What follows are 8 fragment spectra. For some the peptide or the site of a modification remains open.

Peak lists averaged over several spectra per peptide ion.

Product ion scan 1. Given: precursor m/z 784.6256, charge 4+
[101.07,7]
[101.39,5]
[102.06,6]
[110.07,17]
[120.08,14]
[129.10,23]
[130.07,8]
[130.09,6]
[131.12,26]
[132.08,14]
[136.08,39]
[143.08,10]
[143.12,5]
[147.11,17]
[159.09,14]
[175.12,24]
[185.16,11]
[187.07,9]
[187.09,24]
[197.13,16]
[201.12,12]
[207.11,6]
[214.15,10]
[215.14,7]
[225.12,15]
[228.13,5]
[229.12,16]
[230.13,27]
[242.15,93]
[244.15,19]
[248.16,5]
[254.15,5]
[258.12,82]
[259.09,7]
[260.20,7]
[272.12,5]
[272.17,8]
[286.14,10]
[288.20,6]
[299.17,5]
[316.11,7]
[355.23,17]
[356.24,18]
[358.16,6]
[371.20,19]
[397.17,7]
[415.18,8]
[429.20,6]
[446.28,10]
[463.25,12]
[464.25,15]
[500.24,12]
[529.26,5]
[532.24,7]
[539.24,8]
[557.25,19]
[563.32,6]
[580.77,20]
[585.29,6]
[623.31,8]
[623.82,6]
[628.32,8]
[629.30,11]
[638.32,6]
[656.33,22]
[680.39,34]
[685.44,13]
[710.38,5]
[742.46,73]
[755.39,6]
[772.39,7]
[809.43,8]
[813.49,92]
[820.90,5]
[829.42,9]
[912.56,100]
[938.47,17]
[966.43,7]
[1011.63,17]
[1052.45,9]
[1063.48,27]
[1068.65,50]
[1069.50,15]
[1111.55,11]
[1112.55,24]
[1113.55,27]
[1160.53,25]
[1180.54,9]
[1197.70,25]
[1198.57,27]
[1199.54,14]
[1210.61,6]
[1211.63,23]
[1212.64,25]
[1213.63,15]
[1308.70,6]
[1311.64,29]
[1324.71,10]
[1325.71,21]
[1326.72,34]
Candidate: KAFDLGITHFDLANN[+0.9840]YGPPPGSAEENFGR, 75% or KAFDLGITHFDLAN[+0.9840]NYGPPPGSAEENFGR, 15%
Positional isomers that this scan does not fully resolve.
From protein: L-glyceraldehyde 3-phosphate reductase (gpr, Q46851)
Organism: Escherichia coli
Ion assignments for the first candidate:
imm. E	102.06
imm. H	110.07
imm. F	120.08
imm. Y	136.08
y1	175.12
y10^2+	532.24
y11^2+	580.77
b11^2+	623.31
b11^2+ isotope	623.82
y12^2+	629.30
b14^2+	772.39
b15-H2O^2+	820.90
y9	966.43
y10	1063.48
y11	1160.53

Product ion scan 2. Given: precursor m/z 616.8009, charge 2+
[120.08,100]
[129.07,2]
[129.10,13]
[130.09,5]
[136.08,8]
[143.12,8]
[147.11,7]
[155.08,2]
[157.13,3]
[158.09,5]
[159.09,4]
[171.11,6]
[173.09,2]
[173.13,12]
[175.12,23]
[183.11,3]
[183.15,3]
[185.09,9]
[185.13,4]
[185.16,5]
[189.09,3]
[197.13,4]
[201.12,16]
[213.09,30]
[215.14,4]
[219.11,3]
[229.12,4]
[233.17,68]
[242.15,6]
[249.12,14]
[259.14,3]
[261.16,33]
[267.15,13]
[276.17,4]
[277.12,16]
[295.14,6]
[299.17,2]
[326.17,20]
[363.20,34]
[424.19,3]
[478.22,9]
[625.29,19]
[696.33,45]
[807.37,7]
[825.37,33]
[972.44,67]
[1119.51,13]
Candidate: IFFEAFDSTR, 99%
Mods: none
Intensity explained: 74%
Order not shown by the fragments: none
Ion assignments:
imm. F	120.08
y1-NH3	158.09
y1	175.12
internal ST	189.09
internal AF	219.11
a2	233.17
internal FE-CO	249.12
y2-NH3	259.14
b2	261.16
internal FF-CO	267.15
y2	276.17
internal FE	277.12
internal FF	295.14
y3	363.20
internal FFE	424.19
y4	478.22
y5	625.29
y6	696.33
y7-H2O	807.37
y7	825.37
y8	972.44
y9	1119.51

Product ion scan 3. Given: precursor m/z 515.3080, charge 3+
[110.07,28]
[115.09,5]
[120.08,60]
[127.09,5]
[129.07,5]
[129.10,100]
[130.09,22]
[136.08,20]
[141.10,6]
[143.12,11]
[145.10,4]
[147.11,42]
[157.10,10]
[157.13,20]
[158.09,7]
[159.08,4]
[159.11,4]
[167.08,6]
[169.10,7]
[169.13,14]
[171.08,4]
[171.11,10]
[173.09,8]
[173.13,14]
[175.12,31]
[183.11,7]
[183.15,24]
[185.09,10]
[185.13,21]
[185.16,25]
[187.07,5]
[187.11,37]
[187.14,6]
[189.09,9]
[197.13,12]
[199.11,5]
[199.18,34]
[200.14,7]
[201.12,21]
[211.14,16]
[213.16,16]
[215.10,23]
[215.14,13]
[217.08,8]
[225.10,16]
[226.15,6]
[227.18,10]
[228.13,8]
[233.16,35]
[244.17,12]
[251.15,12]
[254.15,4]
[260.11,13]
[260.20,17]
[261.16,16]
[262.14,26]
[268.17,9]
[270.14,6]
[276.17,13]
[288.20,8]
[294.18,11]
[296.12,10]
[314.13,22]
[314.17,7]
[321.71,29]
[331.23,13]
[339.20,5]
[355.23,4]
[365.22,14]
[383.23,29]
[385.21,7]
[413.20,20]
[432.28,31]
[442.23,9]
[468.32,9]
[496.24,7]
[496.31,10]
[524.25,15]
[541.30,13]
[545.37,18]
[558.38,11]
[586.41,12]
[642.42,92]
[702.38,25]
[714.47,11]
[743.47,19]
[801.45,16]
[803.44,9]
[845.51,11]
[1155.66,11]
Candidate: IFKPSEVTPLTALK, 99%
Mods: none
Intensity explained: 44%
From protein: Betaine aldehyde dehydrogenase (betB, P17445)
Organism: Escherichia coli
Order not shown by the fragments: I1-F2, P4-E6
Ion assignments:
imm. F	120.08
y1-H2O	129.10
y1-NH3	130.09
y1	147.11
a2	233.16
y2	260.20
b2	261.16
internal PSE-H2O	296.12
internal PSE	314.13
y6^2+	321.71
y3	331.23
internal PLTA	383.23
internal PSEV	413.20
y4	432.28
internal KPSE	442.23
internal PLTAL	496.31
y5	545.37
y6	642.42
b6	702.38
y7	743.47
b7	801.45
y11	1155.66

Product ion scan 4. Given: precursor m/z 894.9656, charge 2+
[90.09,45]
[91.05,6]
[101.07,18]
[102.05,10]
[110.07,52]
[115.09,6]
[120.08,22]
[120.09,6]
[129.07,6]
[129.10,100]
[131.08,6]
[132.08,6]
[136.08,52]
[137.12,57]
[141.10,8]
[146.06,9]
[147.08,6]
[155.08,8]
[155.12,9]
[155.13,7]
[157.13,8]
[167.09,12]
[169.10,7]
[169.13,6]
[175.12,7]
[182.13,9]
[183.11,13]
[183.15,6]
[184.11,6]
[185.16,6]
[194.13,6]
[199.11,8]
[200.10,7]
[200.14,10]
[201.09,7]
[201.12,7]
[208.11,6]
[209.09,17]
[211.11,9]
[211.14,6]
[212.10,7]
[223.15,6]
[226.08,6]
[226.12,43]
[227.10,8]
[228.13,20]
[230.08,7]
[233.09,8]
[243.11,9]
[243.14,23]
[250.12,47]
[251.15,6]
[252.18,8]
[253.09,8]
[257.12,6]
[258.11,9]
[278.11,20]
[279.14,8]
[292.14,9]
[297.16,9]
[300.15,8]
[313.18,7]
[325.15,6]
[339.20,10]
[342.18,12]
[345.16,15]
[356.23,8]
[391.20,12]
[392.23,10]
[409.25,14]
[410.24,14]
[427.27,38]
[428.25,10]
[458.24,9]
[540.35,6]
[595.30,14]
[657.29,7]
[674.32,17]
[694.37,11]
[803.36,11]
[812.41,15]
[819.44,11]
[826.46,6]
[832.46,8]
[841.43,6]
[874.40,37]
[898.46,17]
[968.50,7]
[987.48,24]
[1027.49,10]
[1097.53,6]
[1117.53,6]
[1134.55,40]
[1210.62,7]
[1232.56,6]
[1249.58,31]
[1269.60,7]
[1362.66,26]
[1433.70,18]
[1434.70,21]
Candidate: INKALDFIAERENQQ, 99%
Mods: none
Intensity explained: 33%
From protein: Glutamate--tRNA ligase (gltX, P04805)
Organism: Escherichia coli
Order not shown by the fragments: I1-N2, R11-Q14
Ion assignments:
imm. Q	101.07
imm. E	102.05
imm. F	120.08
y1-H2O	129.07
y1	147.08
a2	200.14
b2-NH3	211.11
b2	228.13
y2-H2O	257.12
y2-NH3	258.11
internal ALD	300.15
b3-NH3	339.20
b3	356.23
b4-H2O	409.25
b4-NH3	410.24
b4	427.27
internal KALD	428.25
b5	540.35
y5-NH3	657.29
y5	674.32
y6	803.36
y7	874.40
y8	987.48
y9-NH3	1117.53
y9	1134.55
y10-NH3	1232.56
y10	1249.58
y11	1362.66
y12	1433.70
y12 isotope	1434.70

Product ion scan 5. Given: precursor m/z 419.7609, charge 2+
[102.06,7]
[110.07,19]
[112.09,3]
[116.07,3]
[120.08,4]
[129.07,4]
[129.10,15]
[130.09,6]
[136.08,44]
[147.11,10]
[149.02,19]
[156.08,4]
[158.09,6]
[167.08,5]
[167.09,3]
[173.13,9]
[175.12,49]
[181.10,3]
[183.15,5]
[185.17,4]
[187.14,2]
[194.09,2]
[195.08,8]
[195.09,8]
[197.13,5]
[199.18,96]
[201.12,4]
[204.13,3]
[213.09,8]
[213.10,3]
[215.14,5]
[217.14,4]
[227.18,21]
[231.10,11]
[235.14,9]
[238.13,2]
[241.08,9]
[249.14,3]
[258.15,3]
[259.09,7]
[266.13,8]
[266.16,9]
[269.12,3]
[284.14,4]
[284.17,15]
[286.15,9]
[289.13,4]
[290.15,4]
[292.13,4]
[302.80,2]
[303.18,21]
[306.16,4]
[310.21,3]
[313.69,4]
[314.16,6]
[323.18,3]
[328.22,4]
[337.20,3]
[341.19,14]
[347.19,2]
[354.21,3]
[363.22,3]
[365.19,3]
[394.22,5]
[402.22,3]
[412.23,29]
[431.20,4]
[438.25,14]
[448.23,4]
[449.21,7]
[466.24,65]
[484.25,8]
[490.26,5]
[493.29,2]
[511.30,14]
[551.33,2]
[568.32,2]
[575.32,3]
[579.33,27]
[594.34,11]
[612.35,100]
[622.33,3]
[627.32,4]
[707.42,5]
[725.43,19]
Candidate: IITVAGHK, 99%
Mods: none
Intensity explained: 50%
Order not shown by the fragments: none
Ion assignments:
imm. H	110.07
internal AG	129.07
y1-H2O	129.10
y1-NH3	130.09
y1	147.11
internal GH-CO	167.09
internal TV-CO	173.13
internal IT-CO	187.14
internal GH	195.09
internal IT-H2O	197.13
a2	199.18
internal TV	201.12
internal IT	215.14
b2	227.18
internal AGH	266.13
y2-H2O	266.16
y2	284.17
b3-H2O	310.21
y3-H2O	323.18
b3	328.22
y3	341.19
y7-H2O^2+	354.21
y7^2+	363.22
internal VAGH	365.19
y4-H2O	394.22
y4	412.23
y5	511.30
y6-H2O	594.34
y6	612.35
y7-H2O	707.42
y7	725.43

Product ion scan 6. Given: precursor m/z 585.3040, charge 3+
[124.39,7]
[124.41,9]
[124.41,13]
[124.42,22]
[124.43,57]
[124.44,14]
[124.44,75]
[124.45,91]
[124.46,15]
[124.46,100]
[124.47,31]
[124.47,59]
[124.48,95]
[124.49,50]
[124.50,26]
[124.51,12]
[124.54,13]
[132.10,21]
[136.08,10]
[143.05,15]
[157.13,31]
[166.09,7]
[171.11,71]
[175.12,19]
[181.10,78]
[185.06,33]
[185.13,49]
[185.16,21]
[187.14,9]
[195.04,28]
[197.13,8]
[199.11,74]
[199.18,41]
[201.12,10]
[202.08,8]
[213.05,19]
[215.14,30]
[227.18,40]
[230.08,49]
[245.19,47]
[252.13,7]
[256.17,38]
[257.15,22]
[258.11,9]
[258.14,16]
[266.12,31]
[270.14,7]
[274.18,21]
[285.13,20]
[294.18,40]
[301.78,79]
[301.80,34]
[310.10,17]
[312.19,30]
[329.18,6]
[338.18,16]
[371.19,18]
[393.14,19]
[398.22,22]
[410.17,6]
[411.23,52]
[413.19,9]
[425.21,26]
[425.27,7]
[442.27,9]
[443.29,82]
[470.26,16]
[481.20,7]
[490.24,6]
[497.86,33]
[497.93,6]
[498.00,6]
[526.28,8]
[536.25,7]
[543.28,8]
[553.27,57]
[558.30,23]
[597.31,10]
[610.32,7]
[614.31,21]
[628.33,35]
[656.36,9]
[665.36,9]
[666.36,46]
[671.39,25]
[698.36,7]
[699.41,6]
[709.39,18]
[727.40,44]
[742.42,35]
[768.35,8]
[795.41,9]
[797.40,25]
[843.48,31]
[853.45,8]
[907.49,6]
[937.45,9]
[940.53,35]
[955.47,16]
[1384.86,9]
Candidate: ILVLDGGMGTMIQSYR, 90%
Mods: none
Intensity explained: 12%
From protein: Methionine synthase (metH, P13009)
Organism: Escherichia coli
Order not shown by the fragments: V3-M8, G9-T10
Ion assignments:
imm. Y	136.08
y1	175.12
a2	199.18
b2	227.18
y2	338.18
y3	425.21
y4-NH3	536.25
y4	553.27
y5	666.36
y6	797.40
y8-H2O	937.45
y8	955.47

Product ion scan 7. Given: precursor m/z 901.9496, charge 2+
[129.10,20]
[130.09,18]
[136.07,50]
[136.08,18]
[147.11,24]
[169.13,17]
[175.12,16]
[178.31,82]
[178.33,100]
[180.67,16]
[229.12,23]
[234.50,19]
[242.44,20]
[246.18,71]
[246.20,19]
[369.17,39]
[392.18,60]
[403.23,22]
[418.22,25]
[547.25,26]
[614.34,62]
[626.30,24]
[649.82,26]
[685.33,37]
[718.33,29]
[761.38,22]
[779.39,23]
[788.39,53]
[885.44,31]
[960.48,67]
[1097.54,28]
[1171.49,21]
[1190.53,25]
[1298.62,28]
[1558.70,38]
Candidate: IDYLNSHGTSTPVGDVK, 99%
Mods: none
Intensity explained: 51%
From protein: 3-oxoacyl-[acyl-carrier-protein] synthase 1 (fabB, P0A953)
Organism: Escherichia coli
Order not shown by the fragments: I1-D2, N5-S6, G8-T11, P12-V13, G14-D15
Ion assignments:
y1-H2O	129.10
y1-NH3	130.09
imm. Y	136.07
y1	147.11
b2	229.12
y2	246.18
internal PVGD	369.17
b3	392.18
y4	418.22
y6	614.34
y13^2+	649.82
y15-NH3^2+	779.39
y9-H2O	885.44
y10	960.48
y11	1097.54
b11-H2O	1171.49
y13	1298.62

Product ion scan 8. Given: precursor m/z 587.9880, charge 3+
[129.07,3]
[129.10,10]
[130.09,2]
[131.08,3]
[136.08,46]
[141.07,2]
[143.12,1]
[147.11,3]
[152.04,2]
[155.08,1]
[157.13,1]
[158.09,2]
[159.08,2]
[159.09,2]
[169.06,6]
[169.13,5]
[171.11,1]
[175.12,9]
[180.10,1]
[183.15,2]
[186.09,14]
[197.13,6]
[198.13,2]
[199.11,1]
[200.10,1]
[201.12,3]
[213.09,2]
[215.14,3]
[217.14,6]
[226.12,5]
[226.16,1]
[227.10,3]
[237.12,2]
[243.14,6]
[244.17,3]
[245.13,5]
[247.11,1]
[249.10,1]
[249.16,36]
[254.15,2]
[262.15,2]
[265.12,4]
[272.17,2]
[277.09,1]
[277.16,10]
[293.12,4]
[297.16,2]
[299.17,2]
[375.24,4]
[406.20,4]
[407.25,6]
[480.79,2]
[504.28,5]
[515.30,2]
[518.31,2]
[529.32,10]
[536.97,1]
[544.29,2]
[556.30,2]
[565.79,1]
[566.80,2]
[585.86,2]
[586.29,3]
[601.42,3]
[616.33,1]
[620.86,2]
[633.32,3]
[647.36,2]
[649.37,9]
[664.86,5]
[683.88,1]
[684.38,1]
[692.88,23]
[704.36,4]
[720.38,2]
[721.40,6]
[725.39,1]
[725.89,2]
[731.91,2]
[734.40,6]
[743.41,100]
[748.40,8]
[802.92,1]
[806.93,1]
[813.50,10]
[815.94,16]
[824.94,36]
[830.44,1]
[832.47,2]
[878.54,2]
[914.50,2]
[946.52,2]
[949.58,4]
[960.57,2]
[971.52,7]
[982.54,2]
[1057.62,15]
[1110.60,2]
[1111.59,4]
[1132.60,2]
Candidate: IYTSGLRGPLAEEISR, 99%
Mods: none
Intensity explained: 62%
From protein: Citrate lyase alpha chain (citF, P75726)
Organism: Escherichia coli
Order not shown by the fragments: L6-R7, P9-L10
Ion assignments:
imm. Y	136.08
internal GL-CO	143.12
internal GP	155.08
y1-NH3	158.09
internal GL	171.11
y1	175.12
internal IS	201.12
internal EI-CO	215.14
internal YT-CO	237.12
internal EI	243.14
y2-NH3	245.13
internal YT-H2O	247.11
a2	249.16
y2	262.15
internal YT	265.12
b2	277.16
y3	375.24
y4	504.28
y11^2+	620.86
y5	633.32
y12^2+	649.37
y13-H2O^2+	683.88
y13-NH3^2+	684.38
y13^2+	692.88
y6	704.36
y14-H2O^2+	734.40
y14^2+	743.41
y15-H2O^2+	815.94
y15^2+	824.94
y8	914.50
y9	971.52
y10-NH3	1110.60

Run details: Sample source (organism): Escherichia coli. Fragmentation: HCD.